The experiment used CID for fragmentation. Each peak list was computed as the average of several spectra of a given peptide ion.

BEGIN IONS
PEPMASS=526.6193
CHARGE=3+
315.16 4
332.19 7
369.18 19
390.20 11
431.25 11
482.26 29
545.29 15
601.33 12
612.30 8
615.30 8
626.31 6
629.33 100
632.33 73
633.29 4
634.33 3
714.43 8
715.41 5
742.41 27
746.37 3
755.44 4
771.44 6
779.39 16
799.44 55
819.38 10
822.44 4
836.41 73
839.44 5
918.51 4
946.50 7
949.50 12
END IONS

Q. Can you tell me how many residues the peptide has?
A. A total of 14 residues.

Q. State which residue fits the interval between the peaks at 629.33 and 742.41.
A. It works out to 113.08, which fits leucine or isoleucine (L/I) (residue mass 113.08).

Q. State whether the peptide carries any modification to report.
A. None to report.

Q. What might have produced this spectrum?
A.
1. RPDLFLGFSNVQGK (prob. 99%)

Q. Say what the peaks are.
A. {"y3": 332.19, "b3": 369.18, "y7 2+": 390.20, "y4": 431.25, "b4": 482.26, "y5": 545.29, "a5": 601.33, "b5-NH3": 612.30, "y6-NH3": 615.30, "b5": 629.33, "y6": 632.33, "a6": 714.43, "b6": 742.41, "a7": 771.44, "y7": 779.39, "b7": 799.44, "y8-NH3": 819.38, "y8": 836.41, "a8": 918.51, "b8": 946.50, "y9": 949.50}

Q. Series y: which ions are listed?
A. y3, y4, y5, y6, y7, y8 and y9.

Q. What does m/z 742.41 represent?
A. Ion: b6. m/z: 742.41. Corresponds to the first 6 residues (RPDLFL), charge 1+.

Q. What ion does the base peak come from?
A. m/z 629.33 represents b5, namely the first 5 residues (RPDLF), charge 1+.

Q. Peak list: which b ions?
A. b3, b4, b5, b6, b7 and b8.